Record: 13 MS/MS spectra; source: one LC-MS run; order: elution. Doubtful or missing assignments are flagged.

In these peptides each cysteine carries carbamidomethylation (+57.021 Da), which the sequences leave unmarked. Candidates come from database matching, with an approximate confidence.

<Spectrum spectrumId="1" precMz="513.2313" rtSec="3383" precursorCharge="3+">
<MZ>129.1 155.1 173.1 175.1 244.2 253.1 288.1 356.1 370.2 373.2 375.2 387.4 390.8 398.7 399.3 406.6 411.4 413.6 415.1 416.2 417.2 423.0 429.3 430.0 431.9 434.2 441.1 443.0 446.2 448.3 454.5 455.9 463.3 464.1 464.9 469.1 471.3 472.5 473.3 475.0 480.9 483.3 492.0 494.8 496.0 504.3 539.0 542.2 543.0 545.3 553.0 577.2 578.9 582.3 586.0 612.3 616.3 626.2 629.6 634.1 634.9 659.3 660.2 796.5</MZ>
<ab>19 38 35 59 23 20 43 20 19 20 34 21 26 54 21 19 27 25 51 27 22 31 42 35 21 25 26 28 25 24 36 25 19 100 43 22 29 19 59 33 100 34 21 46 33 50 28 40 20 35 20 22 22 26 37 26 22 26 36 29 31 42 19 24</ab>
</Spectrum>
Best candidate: S[Phospho]LSSTGEHNQELR
Probability correct: 0.90
Could also be: SLS[Phospho]STGEHNQELR 0.05
Molecular formula: C58H97N20O27P
Theoretical neutral mass: 1536.6570 Da
Share of listed intensity explained: 28%
Backbone bonds with an ion: 10 of 12
Ion assignments, assuming the first: {"480.9": "parent-H3PO4+++", "175.1": "y1", "398.7": "y6++", "288.1": "y2", "659.3": "y5", "542.2": "y9++", "586.0": "y10++", "629.6": "y11++", "545.3": "y4", "448.3": "b9-H3PO4++", "796.5": "y6", "492.0": "y8++", "253.1": "a2", "463.3": "y7++", "660.2": "y5 isotope"}

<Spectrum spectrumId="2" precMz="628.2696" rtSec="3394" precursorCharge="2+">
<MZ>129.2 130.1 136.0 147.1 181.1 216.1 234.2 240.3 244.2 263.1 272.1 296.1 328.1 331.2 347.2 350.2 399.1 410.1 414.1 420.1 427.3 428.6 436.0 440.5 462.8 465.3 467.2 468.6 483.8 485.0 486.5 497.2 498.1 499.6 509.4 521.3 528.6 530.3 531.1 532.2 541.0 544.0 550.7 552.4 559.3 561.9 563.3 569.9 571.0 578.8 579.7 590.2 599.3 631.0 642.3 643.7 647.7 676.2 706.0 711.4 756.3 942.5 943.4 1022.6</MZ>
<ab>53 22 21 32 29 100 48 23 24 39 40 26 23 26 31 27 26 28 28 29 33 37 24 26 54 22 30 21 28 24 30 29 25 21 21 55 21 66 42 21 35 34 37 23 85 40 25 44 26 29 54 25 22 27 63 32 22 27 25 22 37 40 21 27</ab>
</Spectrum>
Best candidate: SQEGNT[Phospho]PDLSK
Probability correct: 0.75
Could also be: S[Phospho]QEGNTPDLSK 0.20
Ion assignments, assuming the first: {"216.1": "b2", "559.3": "y5", "642.3": "y6-H3PO4", "579.7": "parent-H3PO4++", "129.2": "y1-H2O", "234.2": "y2", "942.5": "y9-H3PO4", "756.3": "y7-H3PO4", "147.1": "y1", "347.2": "y3", "328.1": "b3-NH3", "599.3": "b6-H3PO4", "943.4": "y9-H3PO4 isotope"}

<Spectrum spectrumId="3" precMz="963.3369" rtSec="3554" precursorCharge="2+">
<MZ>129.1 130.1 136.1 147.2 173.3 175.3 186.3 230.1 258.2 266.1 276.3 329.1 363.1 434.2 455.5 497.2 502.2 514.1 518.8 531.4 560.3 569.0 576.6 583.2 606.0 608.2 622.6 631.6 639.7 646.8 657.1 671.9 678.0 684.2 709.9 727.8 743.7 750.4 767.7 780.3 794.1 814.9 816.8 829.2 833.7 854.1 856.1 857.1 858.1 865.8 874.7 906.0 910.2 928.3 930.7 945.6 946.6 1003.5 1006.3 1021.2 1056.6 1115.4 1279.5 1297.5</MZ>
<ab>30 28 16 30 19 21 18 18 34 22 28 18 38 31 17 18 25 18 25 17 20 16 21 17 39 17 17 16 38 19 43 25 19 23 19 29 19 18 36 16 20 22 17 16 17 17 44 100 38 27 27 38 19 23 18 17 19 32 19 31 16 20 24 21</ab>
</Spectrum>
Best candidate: QFEDHQS[Phospho]S[Phospho]EEDASEK
Probability correct: 0.90
Could also be: QFEDHQS[Phospho]SEEDAS[Phospho]EK 0.05
Molecular formula: C71H106N20O39P2
Theoretical neutral mass: 1924.6401 Da
Share of listed intensity explained: 20%
Backbone bonds with an ion: 4 of 14
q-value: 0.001
Ion assignments, assuming the first: {"657.1": "b5", "363.1": "y3", "258.2": "b2-H2O", "434.2": "y4", "1021.2": "b8-H3PO4", "147.2": "y1", "129.1": "y1-H2O", "276.3": "y2 or b2", "502.2": "b4-H2O", "1279.5": "b10-H3PO4"}

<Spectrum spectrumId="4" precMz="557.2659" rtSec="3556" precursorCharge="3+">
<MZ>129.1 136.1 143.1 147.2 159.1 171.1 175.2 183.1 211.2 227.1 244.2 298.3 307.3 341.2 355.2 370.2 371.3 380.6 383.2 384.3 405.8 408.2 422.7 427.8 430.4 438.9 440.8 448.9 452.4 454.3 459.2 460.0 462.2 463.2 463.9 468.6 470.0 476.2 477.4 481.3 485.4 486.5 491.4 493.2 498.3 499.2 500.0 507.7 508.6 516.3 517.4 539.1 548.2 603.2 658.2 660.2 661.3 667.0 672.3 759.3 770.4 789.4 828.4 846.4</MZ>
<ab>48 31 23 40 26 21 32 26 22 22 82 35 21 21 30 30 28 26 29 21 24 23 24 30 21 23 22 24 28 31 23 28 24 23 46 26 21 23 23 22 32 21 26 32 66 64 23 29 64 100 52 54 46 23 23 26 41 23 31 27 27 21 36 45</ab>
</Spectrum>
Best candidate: KQTASPLSSS[Phospho]TEEPK
Probability correct: 0.55
Could also be: KQTASPLSS[Phospho]STEEPK 0.20; KQTASPLSSST[Phospho]EEPK 0.10; KQTASPLS[Phospho]SSTEEPK 0.10
Ion assignments, assuming the first: {"516.3": "b5", "244.2": "y2", "498.3": "b5-H2O", "129.1": "y1-H2O or b2++", "147.2": "y1", "485.4": "b10-H3PO4++", "672.3": "y6-H3PO4", "770.4": "y6", "603.2": "y5", "227.1": "y2-NH3", "341.2": "b3-NH3", "307.3": "b6++"}

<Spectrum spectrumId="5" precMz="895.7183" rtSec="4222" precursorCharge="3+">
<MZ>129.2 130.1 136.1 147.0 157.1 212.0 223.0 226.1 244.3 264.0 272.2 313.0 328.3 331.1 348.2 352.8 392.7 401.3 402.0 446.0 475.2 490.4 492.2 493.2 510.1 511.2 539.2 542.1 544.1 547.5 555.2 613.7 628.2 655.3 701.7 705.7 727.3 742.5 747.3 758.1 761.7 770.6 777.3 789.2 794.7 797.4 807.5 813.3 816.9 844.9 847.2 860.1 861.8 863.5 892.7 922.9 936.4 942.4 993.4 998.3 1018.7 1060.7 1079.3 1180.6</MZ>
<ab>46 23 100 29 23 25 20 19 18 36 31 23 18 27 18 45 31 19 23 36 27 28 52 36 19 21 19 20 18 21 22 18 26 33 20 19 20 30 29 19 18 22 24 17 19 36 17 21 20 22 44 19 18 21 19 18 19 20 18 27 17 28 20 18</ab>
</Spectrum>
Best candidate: NPTKS[Phospho]PPPPPSPSTM[Oxidation]DTGTSNS[Phospho]PSK
Probability correct: 0.35
Could also be: NPTKS[Phospho]PPPPPS[Phospho]PSTM[Oxidation]DTGTSNSPSK 0.20; NPTKS[Phospho]PPPPPSPS[Phospho]TM[Oxidation]DTGTSNSPSK 0.15; NPTKS[Phospho]PPPPPSPST[Phospho]M[Oxidation]DTGTSNSPSK 0.10
Ion assignments, assuming the first: {"129.2": "y1-H2O", "147.0": "y1", "331.1": "y3", "212.0": "b2", "313.0": "b3", "547.5": "b10++", "942.4": "y18++", "758.1": "b15-H3PO4++", "510.1": "b5-H3PO4", "1180.6": "b11"}

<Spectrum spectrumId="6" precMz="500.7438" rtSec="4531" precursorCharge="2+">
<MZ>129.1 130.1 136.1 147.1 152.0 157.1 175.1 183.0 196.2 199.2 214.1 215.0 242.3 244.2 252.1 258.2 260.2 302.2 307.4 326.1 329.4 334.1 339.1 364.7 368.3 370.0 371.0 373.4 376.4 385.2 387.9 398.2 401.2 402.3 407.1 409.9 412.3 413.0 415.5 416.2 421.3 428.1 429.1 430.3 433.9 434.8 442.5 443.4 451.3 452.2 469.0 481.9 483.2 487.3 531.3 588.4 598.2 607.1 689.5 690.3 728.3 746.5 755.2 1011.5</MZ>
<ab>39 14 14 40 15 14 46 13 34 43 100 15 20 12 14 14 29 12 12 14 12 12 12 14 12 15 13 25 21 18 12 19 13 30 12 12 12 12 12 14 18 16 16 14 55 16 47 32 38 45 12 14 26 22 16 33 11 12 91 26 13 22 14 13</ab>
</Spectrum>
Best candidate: SSGT[Phospho]TGGLLK
Probability correct: 0.55
Could also be: SS[Phospho]GTTGGLLK 0.25; S[Phospho]SGTTGGLLK 0.15
Ion assignments, assuming the first: {"214.1": "b3-H2O", "175.1": "b2", "452.2": "parent-H3PO4++", "147.1": "y1 or a2", "129.1": "y1-H2O", "588.4": "y6", "260.2": "y2", "373.4": "y3", "487.3": "y5", "242.3": "y2-H2O", "385.2": "y7++ or a4", "430.3": "y4", "416.2": "b5-H3PO4", "157.1": "b2-H2O", "412.3": "y4-H2O", "244.2": "y5++"}

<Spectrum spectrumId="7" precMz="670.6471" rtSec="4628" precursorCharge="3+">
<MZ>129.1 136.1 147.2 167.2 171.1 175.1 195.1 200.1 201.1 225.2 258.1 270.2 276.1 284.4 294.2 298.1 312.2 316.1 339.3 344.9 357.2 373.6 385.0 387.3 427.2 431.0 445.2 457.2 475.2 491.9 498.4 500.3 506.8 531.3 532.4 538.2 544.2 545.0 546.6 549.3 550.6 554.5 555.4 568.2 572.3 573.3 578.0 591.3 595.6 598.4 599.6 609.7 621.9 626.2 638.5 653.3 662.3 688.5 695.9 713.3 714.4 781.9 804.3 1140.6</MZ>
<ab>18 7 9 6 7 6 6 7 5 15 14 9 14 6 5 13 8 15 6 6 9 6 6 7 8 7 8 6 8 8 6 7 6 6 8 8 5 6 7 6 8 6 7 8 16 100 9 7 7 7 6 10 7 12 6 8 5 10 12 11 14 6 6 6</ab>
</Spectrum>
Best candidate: SHSPISNFGDLS[Phospho]PSSNRK
Probability correct: 0.80
Could also be: SHSPIS[Phospho]NFGDLSPSSNRK 0.05
Ion assignments, assuming the first: {"573.3": "y5-H2O", "129.1": "y1-H2O", "225.2": "b2", "695.9": "y13-H3PO4++", "688.5": "y6", "147.2": "y1", "312.2": "b3", "1140.6": "y10", "344.9": "y6++", "294.2": "b3-H2O"}

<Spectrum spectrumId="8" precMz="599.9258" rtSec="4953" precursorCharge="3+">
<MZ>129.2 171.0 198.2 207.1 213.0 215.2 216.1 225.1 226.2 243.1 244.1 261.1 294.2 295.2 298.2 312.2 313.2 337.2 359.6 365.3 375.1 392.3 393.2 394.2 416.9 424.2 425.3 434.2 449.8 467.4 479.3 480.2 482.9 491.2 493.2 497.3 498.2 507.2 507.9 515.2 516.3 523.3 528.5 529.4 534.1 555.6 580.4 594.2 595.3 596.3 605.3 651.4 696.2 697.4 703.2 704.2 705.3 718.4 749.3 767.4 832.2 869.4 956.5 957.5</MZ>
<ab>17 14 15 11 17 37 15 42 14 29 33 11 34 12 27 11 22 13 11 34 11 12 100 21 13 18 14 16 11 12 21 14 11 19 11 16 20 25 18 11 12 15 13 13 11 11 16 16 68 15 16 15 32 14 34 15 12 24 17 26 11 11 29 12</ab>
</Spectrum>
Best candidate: SHS[Phospho]VPDLNTATPSS[Phospho]PK
Probability correct: 0.80
Could also be: S[Phospho]HSVPDLNTATPSS[Phospho]PK 0.10
Ion assignments, assuming the first: {"393.2": "b4-H3PO4", "595.3": "y5", "225.1": "b2", "294.2": "b3-H3PO4", "703.2": "b6", "244.1": "y2", "696.2": "y6", "298.2": "y5++", "767.4": "y7", "718.4": "b7-H3PO4", "313.2": "y3-H3PO4", "498.2": "y4", "491.2": "b4", "749.3": "y7-H2O", "129.2": "y1-H2O", "497.3": "y5-H3PO4", "605.3": "b6-H3PO4", "704.2": "b6 isotope", "596.3": "y5 isotope", "416.9": "b8-H3PO4++", "516.3": "b9++", "467.4": "b9-H3PO4++", "207.1": "b2-H2O"}

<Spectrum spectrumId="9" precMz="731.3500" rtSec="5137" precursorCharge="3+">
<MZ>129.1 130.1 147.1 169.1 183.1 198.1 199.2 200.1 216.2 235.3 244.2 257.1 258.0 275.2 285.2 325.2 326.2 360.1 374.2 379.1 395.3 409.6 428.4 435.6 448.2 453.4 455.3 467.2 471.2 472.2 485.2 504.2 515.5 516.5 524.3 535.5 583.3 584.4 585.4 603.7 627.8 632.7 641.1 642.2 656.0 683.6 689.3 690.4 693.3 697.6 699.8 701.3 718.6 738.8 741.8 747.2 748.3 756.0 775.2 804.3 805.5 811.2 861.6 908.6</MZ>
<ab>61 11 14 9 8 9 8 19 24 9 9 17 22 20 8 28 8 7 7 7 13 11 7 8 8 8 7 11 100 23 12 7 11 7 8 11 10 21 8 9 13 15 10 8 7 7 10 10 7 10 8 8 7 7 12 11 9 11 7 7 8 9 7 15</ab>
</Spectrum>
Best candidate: SKS[Phospho]AEPHVNSS[Phospho]PNLIPVQK
Probability correct: 0.75
Could also be: SKS[Phospho]AEPHVNS[Phospho]SPNLIPVQK 0.20
Ion assignments, assuming the first: {"471.2": "y4", "129.1": "y1-H2O", "216.2": "b2", "472.2": "y4 isotope", "584.4": "y5", "275.2": "y2", "908.6": "y8", "147.1": "y1", "485.2": "b5-H3PO4", "756.0": "b14-H3PO4++", "583.3": "b5", "697.6": "y6", "198.1": "b2-H2O", "805.5": "y14++", "585.4": "y5 isotope", "285.2": "b3-H3PO4", "453.4": "y4-H2O", "374.2": "y3", "360.1": "b7-H3PO4++"}

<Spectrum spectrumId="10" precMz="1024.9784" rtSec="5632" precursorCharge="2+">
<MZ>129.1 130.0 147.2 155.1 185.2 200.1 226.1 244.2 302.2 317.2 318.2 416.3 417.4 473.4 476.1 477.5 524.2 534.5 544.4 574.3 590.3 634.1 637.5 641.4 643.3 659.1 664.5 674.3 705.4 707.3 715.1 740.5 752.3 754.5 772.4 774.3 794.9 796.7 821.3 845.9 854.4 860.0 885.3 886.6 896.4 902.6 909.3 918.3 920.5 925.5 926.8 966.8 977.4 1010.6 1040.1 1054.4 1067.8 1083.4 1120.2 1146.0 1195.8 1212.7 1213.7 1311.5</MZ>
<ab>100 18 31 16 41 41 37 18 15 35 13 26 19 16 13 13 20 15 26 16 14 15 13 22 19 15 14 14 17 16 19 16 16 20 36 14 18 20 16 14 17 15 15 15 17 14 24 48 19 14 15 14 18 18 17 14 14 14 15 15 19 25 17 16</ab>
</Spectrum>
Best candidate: ATAKTS[Phospho]VES[Phospho]EIGGNQVGLK
Probability correct: 0.90
Could also be: ATAKT[Phospho]SVES[Phospho]EIGGNQVGLK 0.05
Molecular formula: C79H139N23O36P2
Theoretical neutral mass: 2047.9228 Da
Share of listed intensity explained: 36%
Backbone bonds with an ion: 8 of 18
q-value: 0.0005
Ion assignments, assuming the first: {"129.1": "y1-H2O", "226.1": "b3-H2O", "772.4": "y8", "317.2": "y3", "147.2": "y1", "416.3": "y4", "544.4": "y5", "1212.7": "y12-H3PO4", "641.4": "b7-H3PO4 or y6-NH3", "754.5": "y8-H2O", "244.2": "b3", "1213.7": "y12-H3PO4 isotope", "854.4": "y16-H3PO4++", "705.4": "y13++", "473.4": "b5", "155.1": "b2-H2O", "590.3": "b11-H3PO4++"}

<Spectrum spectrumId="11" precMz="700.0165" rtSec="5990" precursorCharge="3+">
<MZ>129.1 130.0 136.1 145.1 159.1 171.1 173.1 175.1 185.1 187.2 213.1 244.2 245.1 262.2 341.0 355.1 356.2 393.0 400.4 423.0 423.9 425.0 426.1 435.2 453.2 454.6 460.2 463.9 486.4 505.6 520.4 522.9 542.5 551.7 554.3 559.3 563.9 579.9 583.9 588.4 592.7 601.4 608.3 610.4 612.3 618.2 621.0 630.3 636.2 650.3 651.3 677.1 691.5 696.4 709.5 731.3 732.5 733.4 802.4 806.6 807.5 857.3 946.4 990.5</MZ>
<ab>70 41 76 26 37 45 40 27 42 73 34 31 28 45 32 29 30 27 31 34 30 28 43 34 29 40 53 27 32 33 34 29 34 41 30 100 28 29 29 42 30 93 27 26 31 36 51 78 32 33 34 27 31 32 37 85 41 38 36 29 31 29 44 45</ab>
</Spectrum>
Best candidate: VATTAVS[Phospho]PSTISTATAVNNGR
Probability correct: 0.35
Could also be: VAT[Phospho]TAVSPSTISTATAVNNGR 0.15; VATTAVSPS[Phospho]TISTATAVNNGR 0.15; VATT[Phospho]AVSPSTISTATAVNNGR 0.15
Ion assignments, assuming the first: {"559.3": "y5", "731.3": "y7", "630.3": "y6", "460.2": "y4", "990.5": "y10", "171.1": "b2", "732.5": "y7 isotope", "802.4": "y8", "244.2": "a3", "612.3": "y6-H2O or b7-H3PO4", "356.2": "b4-NH3 or b7++", "355.1": "b4-H2O or b8-H3PO4++", "175.1": "y1"}

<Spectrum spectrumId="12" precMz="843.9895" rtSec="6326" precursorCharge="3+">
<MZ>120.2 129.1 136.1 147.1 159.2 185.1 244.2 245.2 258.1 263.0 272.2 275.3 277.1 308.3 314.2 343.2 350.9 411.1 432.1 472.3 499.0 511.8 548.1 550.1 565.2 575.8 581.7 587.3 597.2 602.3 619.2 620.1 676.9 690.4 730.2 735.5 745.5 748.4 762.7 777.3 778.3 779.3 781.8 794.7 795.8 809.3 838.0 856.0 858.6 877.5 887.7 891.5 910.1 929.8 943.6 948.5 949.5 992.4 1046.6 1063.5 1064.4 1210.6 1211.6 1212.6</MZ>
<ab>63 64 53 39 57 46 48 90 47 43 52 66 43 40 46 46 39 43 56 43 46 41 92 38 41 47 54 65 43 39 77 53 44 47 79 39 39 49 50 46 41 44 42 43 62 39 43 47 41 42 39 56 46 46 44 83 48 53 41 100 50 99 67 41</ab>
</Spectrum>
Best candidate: ESDEDS[Phospho]DADEFFDAEEAASDKK
Probability correct: 0.55
Could also be: ES[Phospho]DEDSDADEFFDAEEAASDKK 0.45
Ion assignments, assuming the first: {"1063.5": "y10", "1210.6": "y11", "948.5": "y9", "619.2": "y6", "1211.6": "y11 isotope", "275.3": "y2", "120.2": "F immonium", "1064.4": "y10 isotope", "748.4": "y7", "949.5": "y9 isotope", "838.0": "parent-H2O+++", "877.5": "y8", "147.1": "y1"}

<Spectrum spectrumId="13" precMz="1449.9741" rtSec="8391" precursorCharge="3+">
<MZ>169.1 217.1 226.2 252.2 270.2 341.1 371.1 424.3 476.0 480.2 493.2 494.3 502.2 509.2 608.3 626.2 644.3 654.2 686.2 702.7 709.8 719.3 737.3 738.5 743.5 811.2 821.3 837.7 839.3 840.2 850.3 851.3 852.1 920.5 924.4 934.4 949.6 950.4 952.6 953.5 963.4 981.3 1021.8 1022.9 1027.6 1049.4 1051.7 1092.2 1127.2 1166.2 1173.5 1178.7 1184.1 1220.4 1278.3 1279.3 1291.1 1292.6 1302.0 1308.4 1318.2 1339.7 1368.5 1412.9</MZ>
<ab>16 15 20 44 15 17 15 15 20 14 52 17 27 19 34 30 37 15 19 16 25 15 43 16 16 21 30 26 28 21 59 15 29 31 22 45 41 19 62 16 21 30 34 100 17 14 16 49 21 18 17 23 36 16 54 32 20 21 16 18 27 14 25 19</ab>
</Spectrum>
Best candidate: DNTGNLSHIPGEWEAT[Phospho]PATASTDVLSNET[Phospho]TEVIEDGSTTK
Probability correct: 0.35
Could also be: DNTGNLSHIPGEWEAT[Phospho]PATASTDVLS[Phospho]NETTEVIEDGSTTK 0.15; DNTGNLSHIPGEWEAT[Phospho]PATASTDVLSNETT[Phospho]EVIEDGSTTK 0.15
Ion assignments, assuming the first: {"1022.9": "b20-H3PO4++", "952.6": "b9", "850.3": "y8", "493.2": "y5", "934.4": "b9-H2O", "737.3": "y7", "949.6": "y9", "608.3": "y6", "821.3": "b8-H2O", "839.3": "b8", "502.2": "b5", "924.4": "a9", "1166.2": "b22++", "494.3": "y5 isotope", "953.5": "b9 isotope", "738.5": "y7 isotope", "851.3": "y8 isotope", "371.1": "b4-NH3", "719.3": "y7-H2O", "1049.4": "b10"}

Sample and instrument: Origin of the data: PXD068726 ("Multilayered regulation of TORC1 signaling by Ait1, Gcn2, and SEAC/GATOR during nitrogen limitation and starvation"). Sampled organism(s): Saccharomyces cerevisiae. The study examines how the TORC1 regulators Ait1, Gcn2 and SEAC/GATOR tune TORC1 signalling in budding yeast as cells shift from glutamine to proline medium and then to complete nitrogen starvation. Phosphoproteomics, with total protein measured from the enrichment flow-through, is compared across mutant strains and nitrogen conditions. Enzymatic digestion was performed using trypsin. Data acquired on Orbitrap Fusion Lumos. Fragment m/z values are accurate only to about 0.5.